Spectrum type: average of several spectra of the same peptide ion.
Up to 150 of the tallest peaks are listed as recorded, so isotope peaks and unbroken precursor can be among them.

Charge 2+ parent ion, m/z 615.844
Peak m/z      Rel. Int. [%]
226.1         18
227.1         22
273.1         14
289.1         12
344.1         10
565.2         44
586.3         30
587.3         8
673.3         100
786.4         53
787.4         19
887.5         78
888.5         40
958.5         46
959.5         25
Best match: GGSAATLSALLNR (99%)
Explained intensity: 82%; Order not shown by the fragments: G1-A4, A9-L11, N12-R13
Peak annotations: b4 (273.1); y2 (289.1); b5 (344.1); y5 (586.3); y6 (673.3); y7 (786.4); y7 13C (787.4); y8 (887.5); y8 13C (888.5); y9 (958.5); y9 13C (959.5)

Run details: Sample from Zea mays. Which fragmentation method? HCD. Expect fragment mass errors of up to 0.5 m/z.